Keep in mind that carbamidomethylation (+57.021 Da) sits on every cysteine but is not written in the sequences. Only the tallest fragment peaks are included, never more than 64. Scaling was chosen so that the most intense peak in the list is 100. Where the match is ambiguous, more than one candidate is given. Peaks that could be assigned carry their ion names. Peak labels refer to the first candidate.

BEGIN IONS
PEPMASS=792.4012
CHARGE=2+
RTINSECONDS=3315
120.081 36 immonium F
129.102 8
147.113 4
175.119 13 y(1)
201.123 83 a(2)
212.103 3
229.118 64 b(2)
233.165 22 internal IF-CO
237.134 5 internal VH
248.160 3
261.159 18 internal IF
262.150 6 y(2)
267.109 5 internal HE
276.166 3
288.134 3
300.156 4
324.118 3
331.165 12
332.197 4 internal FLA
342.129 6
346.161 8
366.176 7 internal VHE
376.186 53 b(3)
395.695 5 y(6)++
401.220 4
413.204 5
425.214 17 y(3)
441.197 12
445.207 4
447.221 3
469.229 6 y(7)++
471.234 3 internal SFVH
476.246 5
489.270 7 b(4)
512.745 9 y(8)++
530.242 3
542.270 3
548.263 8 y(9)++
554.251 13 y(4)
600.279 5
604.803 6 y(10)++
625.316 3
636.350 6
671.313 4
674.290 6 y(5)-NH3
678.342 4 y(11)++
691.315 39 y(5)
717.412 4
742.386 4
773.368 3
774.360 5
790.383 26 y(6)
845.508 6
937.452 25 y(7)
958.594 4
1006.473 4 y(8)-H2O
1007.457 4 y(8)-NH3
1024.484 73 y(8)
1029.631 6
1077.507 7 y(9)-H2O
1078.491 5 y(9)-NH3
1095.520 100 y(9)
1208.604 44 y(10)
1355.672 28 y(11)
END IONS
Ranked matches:
#1 N(deam)IFLASFVHEYSR, probability 0.99
Modifications: deamidation on N1
Molecular formula: C74H106N18O21
Monoisotopic mass: 1582.7780 Da
Intensity explained: 84%
Cleavages seen: 11 of 12
Protein: Alpha-fetoprotein (AFP, P02771)
Residues: 348-360
Order taken from the database: N1-I2

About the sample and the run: This one is from Homo sapiens. Cleaved with trypsin. The technique used to fragment the peptides was HCD.